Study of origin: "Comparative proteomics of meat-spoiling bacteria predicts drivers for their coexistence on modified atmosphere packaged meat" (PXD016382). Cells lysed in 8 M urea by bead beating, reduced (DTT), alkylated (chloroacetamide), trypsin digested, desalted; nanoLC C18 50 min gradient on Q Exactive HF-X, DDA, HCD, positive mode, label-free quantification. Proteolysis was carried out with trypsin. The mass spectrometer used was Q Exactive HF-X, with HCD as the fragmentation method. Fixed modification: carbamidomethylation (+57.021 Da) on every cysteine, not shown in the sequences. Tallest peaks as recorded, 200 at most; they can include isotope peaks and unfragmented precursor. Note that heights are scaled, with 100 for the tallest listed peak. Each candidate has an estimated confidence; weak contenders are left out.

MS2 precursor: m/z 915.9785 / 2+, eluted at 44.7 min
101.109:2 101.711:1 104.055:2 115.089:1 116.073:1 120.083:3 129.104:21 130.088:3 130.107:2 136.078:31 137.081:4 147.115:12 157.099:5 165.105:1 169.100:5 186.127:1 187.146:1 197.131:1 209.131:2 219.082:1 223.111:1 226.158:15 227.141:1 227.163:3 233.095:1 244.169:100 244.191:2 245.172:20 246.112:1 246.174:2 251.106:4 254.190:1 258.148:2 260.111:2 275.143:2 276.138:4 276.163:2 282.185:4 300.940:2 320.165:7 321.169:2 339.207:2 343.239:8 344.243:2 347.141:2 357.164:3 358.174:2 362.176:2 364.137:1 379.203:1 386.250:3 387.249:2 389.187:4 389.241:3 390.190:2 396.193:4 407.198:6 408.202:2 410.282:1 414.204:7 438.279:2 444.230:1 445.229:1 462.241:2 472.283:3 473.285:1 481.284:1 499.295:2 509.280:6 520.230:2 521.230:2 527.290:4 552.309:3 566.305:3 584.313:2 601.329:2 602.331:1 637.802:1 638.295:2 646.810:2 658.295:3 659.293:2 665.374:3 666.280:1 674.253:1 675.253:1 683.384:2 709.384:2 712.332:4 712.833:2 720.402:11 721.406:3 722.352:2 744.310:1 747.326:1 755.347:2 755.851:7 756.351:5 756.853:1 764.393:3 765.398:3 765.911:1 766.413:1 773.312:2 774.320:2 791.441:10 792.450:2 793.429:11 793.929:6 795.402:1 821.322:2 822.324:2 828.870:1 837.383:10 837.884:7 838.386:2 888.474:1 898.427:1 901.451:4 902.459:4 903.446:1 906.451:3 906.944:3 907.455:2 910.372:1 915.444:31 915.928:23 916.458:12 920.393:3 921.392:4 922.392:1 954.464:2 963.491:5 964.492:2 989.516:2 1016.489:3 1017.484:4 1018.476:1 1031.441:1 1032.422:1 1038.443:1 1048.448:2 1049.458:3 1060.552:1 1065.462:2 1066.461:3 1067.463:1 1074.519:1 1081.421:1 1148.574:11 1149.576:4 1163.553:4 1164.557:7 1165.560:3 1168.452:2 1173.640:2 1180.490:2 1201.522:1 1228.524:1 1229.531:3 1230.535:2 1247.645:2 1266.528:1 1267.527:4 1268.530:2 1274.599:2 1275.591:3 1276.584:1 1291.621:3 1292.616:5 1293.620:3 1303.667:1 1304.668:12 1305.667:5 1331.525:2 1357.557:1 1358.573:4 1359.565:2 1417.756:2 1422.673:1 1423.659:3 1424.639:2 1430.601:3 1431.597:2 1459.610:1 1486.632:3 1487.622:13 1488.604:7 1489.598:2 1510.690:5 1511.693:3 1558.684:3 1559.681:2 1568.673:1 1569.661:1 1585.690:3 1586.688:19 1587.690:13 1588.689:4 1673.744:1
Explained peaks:
- 147.115: y1+ +K
- 389.241: y3+ +IE
- 552.309: y4+ +Y
- 720.402: y6+ +PA
- 791.441: y7+ +A
- 963.491: y9+ +GN(+0.98)
- 1148.574: y11+ +GQ
- 1247.645: y12+ +V
- 1304.668: y13+ +G
- 1417.756: y14+ +I
- 709.384: y14++
- 793.429: y16++ +PA
- 246.112: b3+ +SGT
- 414.204: b5+ +PA
- 527.290: b6+ +I
- 584.313: b7+ +G
- 683.384: b8+ +V
- 129.104: y1-H2O+
- 130.088: y1-NH3+
- 258.148: y2-H2O+
- 1074.519: y10-NH3+
- 396.193: b5-H2O+
- 509.280: b6-H2O+
- 566.305: b7-H2O+
- 665.374: b8-H2O+
- 499.295: a6+
- 282.185: internal PAI
- 339.207: internal PAIG
- 438.279: internal PAIGV
- 101.109: imm K
- 136.078: imm Y
- 130.107: y1-H2O+ M+1
- 137.081: imm Y M+1
- 721.406: y6+ M+1
- 792.450: y7+ M+1
- 793.929: y16++ M+1
- 964.492: y9+ M+1
- 1149.576: y11+ M+1
- 1305.667: y13+ M+1
Candidates, best first:
#1 SGTPAIGVGQGN(+0.98)APAYIEK (high, 98%)
Mods: deamidation on N12 | Calculated monoisotopic mass: 1829.9159 Da | Cleavages seen: 11 of 18 | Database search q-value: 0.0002 | Source protein: Acetaldehyde dehydrogenase (BTBSAS_20015, A0A1D2LUF8) | Residues: 207-225 | Measured neutral mass: 1829.942 Da | Order taken from the database: S1-T3, P4-A5, G9-Q10, G11-N12, P14-A15, I17-E18